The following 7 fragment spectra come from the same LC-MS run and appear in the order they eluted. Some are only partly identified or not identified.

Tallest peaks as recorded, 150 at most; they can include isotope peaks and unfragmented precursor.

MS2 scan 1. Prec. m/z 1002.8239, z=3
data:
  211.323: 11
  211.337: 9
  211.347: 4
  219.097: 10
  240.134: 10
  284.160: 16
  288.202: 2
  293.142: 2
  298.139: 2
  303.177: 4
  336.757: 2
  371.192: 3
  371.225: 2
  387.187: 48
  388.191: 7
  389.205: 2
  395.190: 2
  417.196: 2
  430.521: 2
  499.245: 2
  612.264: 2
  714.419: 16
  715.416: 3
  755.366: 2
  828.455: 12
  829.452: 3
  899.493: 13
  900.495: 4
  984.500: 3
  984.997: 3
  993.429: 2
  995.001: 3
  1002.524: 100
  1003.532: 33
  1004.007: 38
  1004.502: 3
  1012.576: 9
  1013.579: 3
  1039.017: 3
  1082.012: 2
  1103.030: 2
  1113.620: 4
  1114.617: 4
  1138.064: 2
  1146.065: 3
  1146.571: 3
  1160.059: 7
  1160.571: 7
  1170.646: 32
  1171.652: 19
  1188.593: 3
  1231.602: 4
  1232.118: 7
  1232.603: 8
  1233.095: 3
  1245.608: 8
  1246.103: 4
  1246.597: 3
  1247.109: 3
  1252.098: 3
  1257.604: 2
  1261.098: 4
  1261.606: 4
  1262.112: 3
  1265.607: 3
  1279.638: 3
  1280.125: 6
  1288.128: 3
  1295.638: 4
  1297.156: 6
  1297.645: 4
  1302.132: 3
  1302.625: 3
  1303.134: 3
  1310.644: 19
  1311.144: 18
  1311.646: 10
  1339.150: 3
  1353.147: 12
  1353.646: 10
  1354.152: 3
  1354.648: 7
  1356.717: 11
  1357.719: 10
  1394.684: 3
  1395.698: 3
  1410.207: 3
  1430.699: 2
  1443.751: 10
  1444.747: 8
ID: TSLSQDEES[+27.9949]QLQAVLDRHGLLDGVPAAE (doubtful); alternatively TSLS[+27.9949]QDEESQLQAVLDRHGLLDGVPAAE (doubtful)
Positional isomers that this scan does not fully resolve.
Annotated peaks (first sequence):
m/z 387.187: y4
m/z 1310.644: b24^2
m/z 1311.144: b24^2 M+1
m/z 284.160: b3-H2O
m/z 1353.147: y25^2
m/z 219.097: y2
m/z 1353.646: y25^2 M+1
m/z 240.134: internal-PAA
m/z 1311.646: b24^2 M+2
m/z 1245.608: y23^2
m/z 1232.603: b22^2
m/z 1354.648: y25^2 M+3
m/z 388.191: y4 M+1
m/z 1261.606: b23^2 M+1
m/z 1261.098: b23^2
m/z 1246.103: y23^2 M+1
m/z 1354.152: y25^2 M+2
m/z 1394.684: b26^2
m/z 1252.098: b23-H2O^2
m/z 1302.625: b24-NH3^2 M+1
m/z 1233.095: b22^2 M+1
m/z 1302.132: b24-NH3^2
m/z 371.192: b4-H2O
m/z 1303.134: b24-NH3^2 M+2
m/z 1262.112: b23^2 M+2
m/z 1246.597: y23^2 M+2
m/z 389.205: b4
m/z 499.245: b5-H2O

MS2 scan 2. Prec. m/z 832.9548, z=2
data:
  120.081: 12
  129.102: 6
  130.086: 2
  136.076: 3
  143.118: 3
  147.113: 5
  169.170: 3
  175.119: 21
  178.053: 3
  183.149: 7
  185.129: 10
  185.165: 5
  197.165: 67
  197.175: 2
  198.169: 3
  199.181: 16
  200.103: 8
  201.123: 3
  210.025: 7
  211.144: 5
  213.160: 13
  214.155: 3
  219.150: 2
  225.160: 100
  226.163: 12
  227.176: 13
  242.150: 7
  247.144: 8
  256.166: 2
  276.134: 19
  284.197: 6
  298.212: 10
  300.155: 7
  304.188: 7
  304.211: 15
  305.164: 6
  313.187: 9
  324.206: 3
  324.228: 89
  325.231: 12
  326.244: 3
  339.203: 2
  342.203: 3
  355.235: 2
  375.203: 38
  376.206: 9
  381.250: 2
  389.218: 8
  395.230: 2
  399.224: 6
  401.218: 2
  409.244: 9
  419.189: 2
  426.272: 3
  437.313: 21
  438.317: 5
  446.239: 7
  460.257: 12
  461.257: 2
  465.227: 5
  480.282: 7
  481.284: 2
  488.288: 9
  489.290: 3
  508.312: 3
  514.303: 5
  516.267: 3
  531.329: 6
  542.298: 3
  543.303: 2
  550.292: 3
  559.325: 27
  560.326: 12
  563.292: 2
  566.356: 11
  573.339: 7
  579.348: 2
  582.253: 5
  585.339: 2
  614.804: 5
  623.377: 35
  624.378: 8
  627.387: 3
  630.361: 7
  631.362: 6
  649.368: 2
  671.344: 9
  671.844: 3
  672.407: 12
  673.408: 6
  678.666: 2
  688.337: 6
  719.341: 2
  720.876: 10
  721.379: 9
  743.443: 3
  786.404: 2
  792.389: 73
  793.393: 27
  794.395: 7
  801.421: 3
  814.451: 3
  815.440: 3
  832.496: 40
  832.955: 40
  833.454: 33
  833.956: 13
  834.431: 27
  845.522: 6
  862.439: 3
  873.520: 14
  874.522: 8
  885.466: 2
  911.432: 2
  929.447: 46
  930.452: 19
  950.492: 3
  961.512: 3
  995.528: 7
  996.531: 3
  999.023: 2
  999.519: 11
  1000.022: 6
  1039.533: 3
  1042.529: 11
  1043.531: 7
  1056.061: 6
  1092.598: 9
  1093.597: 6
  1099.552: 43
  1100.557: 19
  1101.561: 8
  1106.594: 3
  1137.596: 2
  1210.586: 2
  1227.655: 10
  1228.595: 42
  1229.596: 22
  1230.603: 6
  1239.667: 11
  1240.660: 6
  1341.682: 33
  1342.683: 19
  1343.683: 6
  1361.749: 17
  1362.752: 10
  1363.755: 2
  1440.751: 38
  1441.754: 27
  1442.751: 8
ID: [+26.0157]-VVVIEGLHPLYDER (fairly confident)
Mods: an acetaldehyde adduct on the N-terminus; Backbone bonds with an ion: 11 of 13; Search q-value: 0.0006
Annotated peaks:
m/z 225.160: b2
m/z 324.228: b3
m/z 792.389: y6
m/z 197.165: a2
m/z 929.447: y7
m/z 1099.552: y9
m/z 1228.595: y10
m/z 832.955: prec^2
m/z 1440.751: y12
m/z 623.377: b6
m/z 1341.682: y11
m/z 833.454: prec^2 M+1
m/z 793.393: y6 M+1
m/z 1441.754: y12 M+1
m/z 1229.596: y10 M+1
m/z 437.313: b4
m/z 175.119: y1
m/z 1100.557: y9 M+1
m/z 1342.683: y11 M+1
m/z 930.452: y7 M+1
m/z 1361.749: b12
m/z 873.520: b8
m/z 833.956: prec^2 M+2
m/z 213.160: internal-VI
m/z 325.231: b3 M+1
m/z 226.163: b2 M+1
m/z 1042.529: y8
m/z 566.356: b5
m/z 720.876: y12^2
m/z 1362.752: b12 M+1
m/z 671.344: y11^2
m/z 721.379: y12^2 M+1
m/z 1442.751: y12 M+2
m/z 624.378: b6 M+1
m/z 1101.561: y9 M+2
m/z 874.522: b8 M+1
m/z 183.149: internal-PL-CO
m/z 1043.531: y8 M+1
m/z 300.155: internal-IEG
m/z 794.395: y6 M+2
m/z 1343.683: y11 M+2
m/z 399.224: internal-VIEG
m/z 1230.603: y10 M+2
m/z 845.522: a8
m/z 465.227: y7^2
m/z 211.144: internal-PL
m/z 582.253: y4
m/z 614.804: y10^2
m/z 185.165: internal-VI-CO
m/z 438.317: b4 M+1
m/z 671.844: y11^2 M+1
m/z 198.169: a2 M+1
m/z 342.203: internal-VIE
m/z 136.076: imm. Y
m/z 419.189: y3
m/z 1210.586: y10-H2O
m/z 911.432: y7-H2O
m/z 1363.755: b12 M+2

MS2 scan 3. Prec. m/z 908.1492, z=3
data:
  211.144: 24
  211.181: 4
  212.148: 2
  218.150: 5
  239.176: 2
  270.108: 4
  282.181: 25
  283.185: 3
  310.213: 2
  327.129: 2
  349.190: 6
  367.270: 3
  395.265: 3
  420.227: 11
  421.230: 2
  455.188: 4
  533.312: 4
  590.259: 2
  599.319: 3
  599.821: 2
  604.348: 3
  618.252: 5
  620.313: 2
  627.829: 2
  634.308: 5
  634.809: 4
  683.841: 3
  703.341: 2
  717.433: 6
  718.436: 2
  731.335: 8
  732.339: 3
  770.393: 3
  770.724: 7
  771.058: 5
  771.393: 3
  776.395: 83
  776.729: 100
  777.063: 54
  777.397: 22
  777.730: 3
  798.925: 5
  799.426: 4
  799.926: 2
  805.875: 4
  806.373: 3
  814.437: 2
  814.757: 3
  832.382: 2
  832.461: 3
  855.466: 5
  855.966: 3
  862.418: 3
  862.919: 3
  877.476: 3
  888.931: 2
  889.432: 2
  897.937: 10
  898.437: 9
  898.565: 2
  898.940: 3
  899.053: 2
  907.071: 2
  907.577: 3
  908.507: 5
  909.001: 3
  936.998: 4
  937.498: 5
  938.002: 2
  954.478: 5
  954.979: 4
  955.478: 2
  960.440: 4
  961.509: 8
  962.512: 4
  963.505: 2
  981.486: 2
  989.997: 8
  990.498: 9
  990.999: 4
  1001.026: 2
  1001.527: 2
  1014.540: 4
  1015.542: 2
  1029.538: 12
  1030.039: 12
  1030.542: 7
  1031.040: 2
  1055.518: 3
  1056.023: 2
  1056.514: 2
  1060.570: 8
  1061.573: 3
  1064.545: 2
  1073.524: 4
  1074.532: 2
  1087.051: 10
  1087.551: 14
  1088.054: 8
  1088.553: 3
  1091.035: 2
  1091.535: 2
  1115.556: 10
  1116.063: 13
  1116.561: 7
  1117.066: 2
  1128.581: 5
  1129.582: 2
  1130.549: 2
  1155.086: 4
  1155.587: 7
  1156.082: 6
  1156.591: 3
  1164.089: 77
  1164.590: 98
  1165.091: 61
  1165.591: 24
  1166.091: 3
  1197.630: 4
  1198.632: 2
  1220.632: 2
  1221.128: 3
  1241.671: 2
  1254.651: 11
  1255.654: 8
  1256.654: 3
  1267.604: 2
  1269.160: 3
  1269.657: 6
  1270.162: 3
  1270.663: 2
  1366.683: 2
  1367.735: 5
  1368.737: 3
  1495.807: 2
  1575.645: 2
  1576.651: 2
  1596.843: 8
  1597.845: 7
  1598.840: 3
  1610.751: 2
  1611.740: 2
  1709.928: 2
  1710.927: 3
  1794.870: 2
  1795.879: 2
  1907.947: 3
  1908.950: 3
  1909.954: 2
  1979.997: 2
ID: AIPIPGN[+0.9840]GQYITQLGHVEDLAIAMAK selected as M+1 (fairly confident)
Mods: deamidation on N7; Backbone bonds with an ion: 23 of 25
Annotated peaks:
m/z 1164.590: y22^2 M+1
m/z 1164.089: y22^2
m/z 1165.091: y22^2 M+2
m/z 282.181: b3
m/z 1165.591: y22^2 M+3
m/z 211.144: internal-IP
m/z 1087.551: y20^2 M+1
m/z 1116.063: y21^2 M+1
m/z 1030.039: y19^2 M+1
m/z 1029.538: y19^2
m/z 420.227: y4
m/z 1254.651: y12
m/z 1115.556: y21^2
m/z 1087.051: y20^2
m/z 961.509: y9
m/z 1255.654: y12 M+1
m/z 1060.570: y10
m/z 1596.843: y15
m/z 1088.054: y20^2 M+2
m/z 1030.542: y19^2 M+2
m/z 1155.587: y22-H2O^2 M+1
m/z 1116.561: y21^2 M+2
m/z 1597.845: y15 M+1
m/z 349.190: y3
m/z 717.433: y7
m/z 1156.082: y22-H2O^2 M+2
m/z 1269.657: y24^2 M+1
m/z 798.925: y15^2
m/z 618.252: internal-PGN[+0.9840]GQY
m/z 218.150: y2
m/z 1367.735: y13
m/z 855.466: y16^2
m/z 937.498: y17^2 M+1
m/z 455.188: internal-PGN[+0.9840]GQ
m/z 270.108: internal-PGN[+0.9840]
m/z 1197.630: y11
m/z 1155.086: y22-H2O^2
m/z 533.312: y5
m/z 799.426: y15^2 M+1
m/z 936.998: y17^2
m/z 962.512: y9 M+1
m/z 1061.573: y10 M+1
m/z 395.265: b4
m/z 283.185: b3 M+1
m/z 1269.160: y24^2
m/z 832.461: y8
m/z 367.270: a4
m/z 1088.553: y20^2 M+3
m/z 1368.737: y13 M+1
m/z 604.348: y6
m/z 1156.591: y22-H2O^2 M+3
m/z 1256.654: y12 M+2
m/z 1598.840: y15 M+2
m/z 855.966: y16^2 M+1
m/z 1221.128: y23^2 M+1
m/z 599.319: y11^2
m/z 1270.162: y24^2 M+2
m/z 1710.927: y16 M+1
m/z 421.230: y4 M+1
m/z 1709.928: y16
m/z 1495.807: y14
m/z 627.829: y12^2
m/z 1198.632: y11 M+1
m/z 1117.066: y21^2 M+3
m/z 1031.040: y19^2 M+3
m/z 938.002: y17^2 M+2
m/z 1270.663: y24^2 M+3
m/z 212.148: internal-IP M+1
m/z 799.926: y15^2 M+2
m/z 1001.026: y18^2
m/z 718.436: y7 M+1
m/z 1220.632: y23^2
m/z 599.821: y11^2 M+1
m/z 327.129: internal-PGN[+0.9840]G
m/z 1001.527: y18^2 M+1

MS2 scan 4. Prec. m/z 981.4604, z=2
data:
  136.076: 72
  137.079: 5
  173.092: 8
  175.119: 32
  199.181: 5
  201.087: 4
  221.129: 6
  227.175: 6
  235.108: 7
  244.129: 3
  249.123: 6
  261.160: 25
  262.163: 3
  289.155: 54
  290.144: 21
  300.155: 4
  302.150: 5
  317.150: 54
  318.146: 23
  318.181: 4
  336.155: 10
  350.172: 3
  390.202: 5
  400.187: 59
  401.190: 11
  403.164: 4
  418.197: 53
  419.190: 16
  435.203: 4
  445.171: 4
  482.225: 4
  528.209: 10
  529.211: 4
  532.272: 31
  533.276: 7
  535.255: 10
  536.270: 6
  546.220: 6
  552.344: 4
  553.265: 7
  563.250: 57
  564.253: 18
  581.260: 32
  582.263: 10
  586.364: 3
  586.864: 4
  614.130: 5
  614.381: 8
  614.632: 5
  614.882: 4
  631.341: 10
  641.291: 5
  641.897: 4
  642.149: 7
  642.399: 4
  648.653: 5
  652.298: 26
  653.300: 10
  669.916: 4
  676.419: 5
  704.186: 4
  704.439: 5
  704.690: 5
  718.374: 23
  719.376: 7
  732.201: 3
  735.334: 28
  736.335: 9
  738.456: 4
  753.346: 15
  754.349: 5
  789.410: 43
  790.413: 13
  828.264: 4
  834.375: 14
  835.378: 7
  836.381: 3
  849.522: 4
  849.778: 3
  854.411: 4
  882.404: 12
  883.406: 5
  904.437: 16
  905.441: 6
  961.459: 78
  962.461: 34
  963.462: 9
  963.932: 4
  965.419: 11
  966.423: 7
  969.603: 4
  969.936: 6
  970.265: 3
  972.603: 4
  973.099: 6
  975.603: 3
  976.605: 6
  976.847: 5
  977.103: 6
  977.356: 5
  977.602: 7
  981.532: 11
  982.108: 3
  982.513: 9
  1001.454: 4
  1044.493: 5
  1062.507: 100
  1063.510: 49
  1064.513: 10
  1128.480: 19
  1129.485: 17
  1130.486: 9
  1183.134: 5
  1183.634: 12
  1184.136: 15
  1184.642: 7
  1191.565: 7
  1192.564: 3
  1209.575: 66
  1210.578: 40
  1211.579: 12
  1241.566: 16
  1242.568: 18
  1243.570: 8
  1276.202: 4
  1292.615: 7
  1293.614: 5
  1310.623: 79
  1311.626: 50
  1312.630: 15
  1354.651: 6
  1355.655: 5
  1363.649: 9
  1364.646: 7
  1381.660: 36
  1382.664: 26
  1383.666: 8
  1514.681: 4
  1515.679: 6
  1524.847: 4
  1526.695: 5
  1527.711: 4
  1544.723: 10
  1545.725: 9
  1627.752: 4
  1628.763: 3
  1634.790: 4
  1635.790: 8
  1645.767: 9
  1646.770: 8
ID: FGLEC[+57.0215]IIYMGVQDMER selected as M+1 (tentative)
Annotated peaks:
m/z 136.076: imm. Y
m/z 175.119: y1
m/z 1128.480: y9
m/z 1242.568: y10 M+1
m/z 1129.485: y9 M+1
m/z 1241.566: y10
m/z 834.375: y7
m/z 965.419: y8
m/z 1130.486: y9 M+2
m/z 1243.570: y10 M+2
m/z 835.378: y7 M+1
m/z 966.423: y8 M+1
m/z 1515.679: y12 M+1
m/z 1354.651: y11
m/z 1355.655: y11 M+1
m/z 137.079: imm. Y M+1
m/z 1526.695: b13
m/z 1527.711: b13 M+1
m/z 1514.681: y12
m/z 435.203: y3
m/z 318.181: b3
m/z 836.381: y7 M+2

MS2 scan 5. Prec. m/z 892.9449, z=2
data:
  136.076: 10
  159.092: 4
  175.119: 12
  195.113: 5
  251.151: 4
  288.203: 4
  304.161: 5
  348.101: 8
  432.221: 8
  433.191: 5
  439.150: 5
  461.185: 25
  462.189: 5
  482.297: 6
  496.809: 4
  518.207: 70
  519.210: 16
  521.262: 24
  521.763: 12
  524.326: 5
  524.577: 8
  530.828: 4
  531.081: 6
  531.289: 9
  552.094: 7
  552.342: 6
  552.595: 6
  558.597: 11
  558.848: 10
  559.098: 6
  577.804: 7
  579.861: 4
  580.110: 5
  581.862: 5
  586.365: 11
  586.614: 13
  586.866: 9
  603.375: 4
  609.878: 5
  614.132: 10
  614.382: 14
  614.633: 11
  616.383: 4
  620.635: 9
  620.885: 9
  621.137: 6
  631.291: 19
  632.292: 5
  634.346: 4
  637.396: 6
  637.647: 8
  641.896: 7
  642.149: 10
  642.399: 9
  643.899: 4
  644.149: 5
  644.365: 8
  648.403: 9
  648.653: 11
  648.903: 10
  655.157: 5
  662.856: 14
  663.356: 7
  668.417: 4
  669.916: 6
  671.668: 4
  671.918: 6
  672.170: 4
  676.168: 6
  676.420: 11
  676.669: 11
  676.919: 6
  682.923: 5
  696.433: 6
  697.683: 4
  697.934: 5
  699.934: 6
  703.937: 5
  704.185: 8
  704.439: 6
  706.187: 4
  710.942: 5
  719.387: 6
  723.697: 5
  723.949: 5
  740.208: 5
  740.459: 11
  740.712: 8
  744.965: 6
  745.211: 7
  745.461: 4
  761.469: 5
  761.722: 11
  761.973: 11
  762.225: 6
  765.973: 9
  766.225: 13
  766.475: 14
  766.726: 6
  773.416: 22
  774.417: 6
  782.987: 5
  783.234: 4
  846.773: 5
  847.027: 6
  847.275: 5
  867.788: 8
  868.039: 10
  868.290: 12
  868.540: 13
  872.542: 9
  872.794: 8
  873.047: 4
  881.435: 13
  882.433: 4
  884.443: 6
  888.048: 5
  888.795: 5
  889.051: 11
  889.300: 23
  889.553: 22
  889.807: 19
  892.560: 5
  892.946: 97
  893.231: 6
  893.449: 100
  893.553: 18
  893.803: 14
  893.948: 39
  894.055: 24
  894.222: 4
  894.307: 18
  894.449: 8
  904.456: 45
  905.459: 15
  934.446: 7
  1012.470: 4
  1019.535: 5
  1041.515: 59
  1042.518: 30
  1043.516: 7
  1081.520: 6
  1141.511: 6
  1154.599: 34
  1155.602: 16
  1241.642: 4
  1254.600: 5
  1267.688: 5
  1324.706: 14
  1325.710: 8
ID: C[+39.9949]GFLGLLHMEIVQER (leaning)
Annotated peaks:
m/z 893.449: prec^2 M+1
m/z 892.946: prec^2
m/z 518.207: b5
m/z 1041.515: y8
m/z 904.456: y7
m/z 893.948: prec^2 M+2
m/z 1154.599: y9
m/z 1042.518: y8 M+1
m/z 461.185: b4
m/z 521.262: y8^2
m/z 773.416: y6
m/z 631.291: b6
m/z 519.210: b5 M+1
m/z 1155.602: y9 M+1
m/z 905.459: y7 M+1
m/z 662.856: y11^2
m/z 1324.706: y11
m/z 881.435: b8
m/z 175.119: y1
m/z 521.763: y8^2 M+1
m/z 531.289: y4
m/z 1325.710: y11 M+1
m/z 348.101: b3
m/z 432.221: y3
m/z 663.356: y11^2 M+1
m/z 577.804: y9^2
m/z 1043.516: y8 M+2
m/z 774.417: y6 M+1
m/z 1141.511: b10
m/z 1254.600: b11
m/z 433.191: a4
m/z 304.161: y2
m/z 632.292: b6 M+1
m/z 1267.688: y10
m/z 462.189: b4 M+1
m/z 251.151: internal-LH
m/z 1012.470: b9
m/z 882.433: b8 M+1
m/z 634.346: y10^2

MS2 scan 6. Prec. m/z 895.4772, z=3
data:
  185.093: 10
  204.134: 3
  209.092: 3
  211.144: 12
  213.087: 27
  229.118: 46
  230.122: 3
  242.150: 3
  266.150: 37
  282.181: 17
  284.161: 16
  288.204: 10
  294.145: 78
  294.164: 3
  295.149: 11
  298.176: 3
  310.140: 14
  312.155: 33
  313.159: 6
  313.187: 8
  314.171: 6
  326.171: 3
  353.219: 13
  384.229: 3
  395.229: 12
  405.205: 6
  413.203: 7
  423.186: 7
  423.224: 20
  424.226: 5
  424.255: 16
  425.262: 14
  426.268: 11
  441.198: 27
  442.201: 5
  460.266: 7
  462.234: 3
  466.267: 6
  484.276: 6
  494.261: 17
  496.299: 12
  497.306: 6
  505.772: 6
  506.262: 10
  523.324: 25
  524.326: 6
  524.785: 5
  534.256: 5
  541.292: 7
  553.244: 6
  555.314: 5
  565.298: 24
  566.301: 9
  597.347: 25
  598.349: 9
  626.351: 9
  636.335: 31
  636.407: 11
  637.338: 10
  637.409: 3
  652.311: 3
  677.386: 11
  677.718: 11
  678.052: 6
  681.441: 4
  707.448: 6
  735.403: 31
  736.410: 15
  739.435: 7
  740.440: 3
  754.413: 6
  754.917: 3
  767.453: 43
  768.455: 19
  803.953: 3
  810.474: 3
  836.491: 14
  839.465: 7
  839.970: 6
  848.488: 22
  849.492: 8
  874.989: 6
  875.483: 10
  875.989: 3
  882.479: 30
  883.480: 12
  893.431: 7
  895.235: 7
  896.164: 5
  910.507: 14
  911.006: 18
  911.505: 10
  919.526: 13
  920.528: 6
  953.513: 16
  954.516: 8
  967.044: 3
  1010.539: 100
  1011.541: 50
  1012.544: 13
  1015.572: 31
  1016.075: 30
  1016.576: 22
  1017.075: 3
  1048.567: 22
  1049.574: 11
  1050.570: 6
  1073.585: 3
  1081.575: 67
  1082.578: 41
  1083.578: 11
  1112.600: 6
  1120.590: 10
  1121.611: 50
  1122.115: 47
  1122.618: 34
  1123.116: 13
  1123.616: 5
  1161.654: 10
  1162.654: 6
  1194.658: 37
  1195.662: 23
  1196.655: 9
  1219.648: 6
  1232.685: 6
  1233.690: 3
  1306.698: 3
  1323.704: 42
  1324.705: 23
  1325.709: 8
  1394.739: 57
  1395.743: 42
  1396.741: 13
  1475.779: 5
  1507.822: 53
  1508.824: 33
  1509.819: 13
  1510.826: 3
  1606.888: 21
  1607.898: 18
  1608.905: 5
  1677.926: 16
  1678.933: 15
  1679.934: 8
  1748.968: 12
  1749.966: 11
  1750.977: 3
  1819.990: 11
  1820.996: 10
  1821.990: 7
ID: unidentified

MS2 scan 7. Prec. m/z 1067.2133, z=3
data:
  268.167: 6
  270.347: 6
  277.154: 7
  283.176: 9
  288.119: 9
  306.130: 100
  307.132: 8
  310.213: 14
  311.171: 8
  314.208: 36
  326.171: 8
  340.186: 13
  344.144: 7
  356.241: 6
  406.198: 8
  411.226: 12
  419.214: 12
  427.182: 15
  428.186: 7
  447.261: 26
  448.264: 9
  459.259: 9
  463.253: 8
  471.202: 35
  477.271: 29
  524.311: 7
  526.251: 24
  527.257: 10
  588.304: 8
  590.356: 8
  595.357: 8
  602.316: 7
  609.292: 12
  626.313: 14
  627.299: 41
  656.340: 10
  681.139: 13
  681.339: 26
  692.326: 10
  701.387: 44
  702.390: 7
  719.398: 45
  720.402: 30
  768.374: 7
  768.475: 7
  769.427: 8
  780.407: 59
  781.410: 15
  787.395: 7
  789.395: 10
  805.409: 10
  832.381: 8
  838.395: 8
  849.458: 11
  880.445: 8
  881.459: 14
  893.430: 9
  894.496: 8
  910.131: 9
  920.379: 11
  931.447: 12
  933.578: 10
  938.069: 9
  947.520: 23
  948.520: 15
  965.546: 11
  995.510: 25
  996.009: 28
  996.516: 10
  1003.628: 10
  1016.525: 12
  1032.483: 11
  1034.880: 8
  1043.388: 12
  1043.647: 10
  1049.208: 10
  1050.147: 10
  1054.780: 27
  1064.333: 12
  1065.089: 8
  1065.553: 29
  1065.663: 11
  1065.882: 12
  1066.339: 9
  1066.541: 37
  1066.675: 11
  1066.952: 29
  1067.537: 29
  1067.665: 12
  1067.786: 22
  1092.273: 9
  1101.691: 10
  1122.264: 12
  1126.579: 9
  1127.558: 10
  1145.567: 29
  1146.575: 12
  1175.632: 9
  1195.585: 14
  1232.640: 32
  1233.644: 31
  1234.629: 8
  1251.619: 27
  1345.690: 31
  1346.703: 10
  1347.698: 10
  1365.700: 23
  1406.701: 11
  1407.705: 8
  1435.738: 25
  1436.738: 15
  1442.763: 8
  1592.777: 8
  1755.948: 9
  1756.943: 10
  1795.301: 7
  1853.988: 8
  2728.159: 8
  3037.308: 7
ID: TIVYLEPEAEVTPGGVC[+57.0215]PLVWVEGLAITGE selected as M+1 (fairly confident)
Mods: carbamidomethylation on C17; Backbone bonds with an ion: 11 of 29; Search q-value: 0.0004
Annotated peaks:
m/z 306.130: y3
m/z 719.398: b6
m/z 701.387: b6-H2O
m/z 627.299: internal-PEAEVT
m/z 314.208: b3
m/z 471.202: internal-PGGVC[+57.0215]
m/z 1345.690: b12
m/z 720.402: b6 M+1
m/z 477.271: b4
m/z 1145.567: b10
m/z 995.510: y28^3
m/z 526.251: internal-PEAEV
m/z 427.182: internal-EPEA
m/z 310.213: internal-PLV
m/z 340.186: internal-LEP
m/z 1016.525: b9
m/z 419.214: y4
m/z 1146.575: b10 M+1
m/z 1127.558: b10-H2O
m/z 1346.703: b12 M+1
m/z 1347.698: b12 M+2
m/z 789.395: y8
m/z 527.257: internal-PEAEV M+1
m/z 459.259: b4-H2O
m/z 288.119: y3-H2O
m/z 590.356: b5
m/z 311.171: internal-PGGV
m/z 595.357: internal-PLVWV
m/z 406.198: internal-YLE
m/z 307.132: y3 M+1
m/z 702.390: b6-H2O M+1
m/z 428.186: internal-EPEA M+1

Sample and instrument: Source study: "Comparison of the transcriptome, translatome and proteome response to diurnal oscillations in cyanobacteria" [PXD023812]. The sample material stems from Synechocystis sp. PCC 6803 substr. GT-I. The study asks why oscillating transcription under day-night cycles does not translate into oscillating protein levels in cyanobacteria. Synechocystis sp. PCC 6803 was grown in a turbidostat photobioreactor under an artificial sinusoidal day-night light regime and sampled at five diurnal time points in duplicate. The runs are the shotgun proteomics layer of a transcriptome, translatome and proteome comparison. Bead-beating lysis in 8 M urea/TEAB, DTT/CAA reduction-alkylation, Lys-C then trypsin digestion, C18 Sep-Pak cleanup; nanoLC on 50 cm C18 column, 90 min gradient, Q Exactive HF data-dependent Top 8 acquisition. Recorded for this sample: strain: PCC 6803 substrain GT-I; material: cells; medium: BG-11; setting: turbidostat photobioreactor, artificial day-night light regime, 7% CO2. The digesting enzyme was trypsin. MS/MS on Q Exactive HF, fragmentation by HCD.